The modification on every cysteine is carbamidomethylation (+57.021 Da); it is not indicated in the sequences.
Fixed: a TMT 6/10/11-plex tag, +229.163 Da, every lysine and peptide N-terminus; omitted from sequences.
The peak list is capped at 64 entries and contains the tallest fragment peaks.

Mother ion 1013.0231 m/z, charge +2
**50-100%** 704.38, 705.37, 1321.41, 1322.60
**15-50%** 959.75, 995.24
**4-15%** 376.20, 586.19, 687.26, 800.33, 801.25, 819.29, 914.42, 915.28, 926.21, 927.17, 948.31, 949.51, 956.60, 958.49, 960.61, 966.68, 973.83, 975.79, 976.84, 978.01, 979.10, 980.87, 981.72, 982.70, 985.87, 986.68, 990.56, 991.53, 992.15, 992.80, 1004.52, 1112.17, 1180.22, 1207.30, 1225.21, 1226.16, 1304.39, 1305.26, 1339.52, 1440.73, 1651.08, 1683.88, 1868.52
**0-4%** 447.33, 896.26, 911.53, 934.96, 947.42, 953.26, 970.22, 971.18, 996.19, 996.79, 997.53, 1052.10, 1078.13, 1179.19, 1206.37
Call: INETINYEDPCAK
Conf.: 99%
Also possible: none found
PTMs: only the fixed ones; Molecular formula: C82[13C]8H143N19[15N]2O29S; Monoisotopic mass: 2024.0290 Da; Explained intensity: 43%; Cleavages seen: 8 of 12; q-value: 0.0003; Protein's organism: Homo sapiens
Peaks accounted for:
376.20 y1
447.33 y2
586.19 b3
704.38 y4
705.37 y4 isotope
800.33 b5
801.25 y5-H2O
819.29 y5
896.26 b6-H2O
914.42 b6
915.28 b6 isotope
948.31 y6
949.51 y6 isotope
1206.37 b8
1207.30 y8-H2O
1225.21 y8
1304.39 b9-NH3
1305.26 b9-NH3 isotope
1321.41 b9

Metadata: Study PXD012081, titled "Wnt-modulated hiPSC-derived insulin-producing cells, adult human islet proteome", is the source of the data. The sample was prepared from Homo sapiens. Recorded for this sample: run type: fraction series; material: hiPSC-derived pancreatic endocrine cells and adult pancreatic islets (mixed in TMT pool); extract: basic pH reversed-phase peptide fraction. The protease used was trypsin. The fragmentation method was CID, and the measurements were made on Orbitrap Fusion. Low-resolution MS/MS; allow 0.5 m/z on fragment masses.